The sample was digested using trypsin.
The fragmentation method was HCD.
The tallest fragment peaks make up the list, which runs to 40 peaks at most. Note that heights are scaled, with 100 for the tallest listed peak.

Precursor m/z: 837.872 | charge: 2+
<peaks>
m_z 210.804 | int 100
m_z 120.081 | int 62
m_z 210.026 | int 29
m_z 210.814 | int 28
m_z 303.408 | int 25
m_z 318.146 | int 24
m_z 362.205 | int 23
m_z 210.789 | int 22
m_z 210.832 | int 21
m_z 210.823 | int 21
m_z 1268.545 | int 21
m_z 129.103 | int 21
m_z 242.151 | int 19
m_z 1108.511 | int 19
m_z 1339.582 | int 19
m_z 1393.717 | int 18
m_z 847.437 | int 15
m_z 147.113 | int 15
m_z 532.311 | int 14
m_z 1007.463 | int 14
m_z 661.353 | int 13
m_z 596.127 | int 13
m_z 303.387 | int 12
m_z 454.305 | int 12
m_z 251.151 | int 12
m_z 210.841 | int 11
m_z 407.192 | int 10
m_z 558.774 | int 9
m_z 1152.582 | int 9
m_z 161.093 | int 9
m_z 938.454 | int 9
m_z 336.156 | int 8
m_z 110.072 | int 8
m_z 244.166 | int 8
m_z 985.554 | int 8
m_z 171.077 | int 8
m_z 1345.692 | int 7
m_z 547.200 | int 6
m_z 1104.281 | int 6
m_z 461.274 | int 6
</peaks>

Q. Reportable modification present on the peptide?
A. Yes. To be listed: carbamidomethylation on C5 and carbamidomethylation on C7.

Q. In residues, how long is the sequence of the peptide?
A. A total of 14 residues.

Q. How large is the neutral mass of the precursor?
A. 1673.729 Da. Working: subtract the proton mass 1.00728 from the m/z, then multiply by 2.

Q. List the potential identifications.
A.
1) STFAC(+57.02)TC(+57.02)WEAVNTK: 0.99

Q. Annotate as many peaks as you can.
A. 120.081 imm F | 129.103 y1-H2O | 147.113 y1 | 161.093 a2 | 171.077 b2-H2O | 318.146 b3-H2O | 336.156 b3 | 362.205 y3 | 407.192 b4 | 461.274 y4 | 532.311 y5 | 547.200 C(+57.02)WEA internal | 661.353 y6 | 847.437 y7 | 1007.463 y8 | 1108.511 y9 | 1268.545 y10 | 1339.582 y11

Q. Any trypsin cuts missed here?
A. It has none.

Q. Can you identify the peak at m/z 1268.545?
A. m/z 1268.545 = y10; the last 10 residues (CTCWEAVNTK), charge 1+.